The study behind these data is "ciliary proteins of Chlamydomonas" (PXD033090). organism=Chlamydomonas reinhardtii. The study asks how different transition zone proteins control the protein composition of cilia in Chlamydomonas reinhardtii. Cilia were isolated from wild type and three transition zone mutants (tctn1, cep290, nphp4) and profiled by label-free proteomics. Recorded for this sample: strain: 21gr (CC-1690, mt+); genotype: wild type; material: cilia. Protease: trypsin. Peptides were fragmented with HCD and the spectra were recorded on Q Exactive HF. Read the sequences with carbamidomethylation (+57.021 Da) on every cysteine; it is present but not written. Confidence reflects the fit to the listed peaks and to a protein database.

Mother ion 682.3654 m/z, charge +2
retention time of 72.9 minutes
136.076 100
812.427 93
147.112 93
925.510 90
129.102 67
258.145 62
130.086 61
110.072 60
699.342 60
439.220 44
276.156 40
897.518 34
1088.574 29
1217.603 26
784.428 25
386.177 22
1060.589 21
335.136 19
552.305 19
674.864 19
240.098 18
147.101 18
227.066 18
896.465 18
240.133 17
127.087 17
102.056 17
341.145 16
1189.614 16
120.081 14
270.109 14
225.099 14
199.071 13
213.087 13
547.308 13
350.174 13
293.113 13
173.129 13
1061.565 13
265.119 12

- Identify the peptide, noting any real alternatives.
  RNDELALLYEK [very high, 99%]

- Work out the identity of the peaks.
  147.112 y1
276.156 y2
439.220 y3
552.305 y4
386.177 b3
699.342 b6
350.174 b6²⁺
812.427 b7
925.510 b8
1088.574 b9
1217.603 b10
129.102 y1-H2O
130.086 y1-NH3
258.145 y2-H2O
1189.614 y10-H2O
784.428 a7
897.518 a8
265.119 internal YE-CO
293.113 internal YE
102.056 Imm-E
136.076 Imm-Y

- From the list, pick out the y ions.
  y1, y2, y3 and y4.

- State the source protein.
  Cilia- and flagella-associated protein 58 central coiled coil domain-containing protein (CHLRE_13g584400v5, A8HUA7), residues 623 to 633.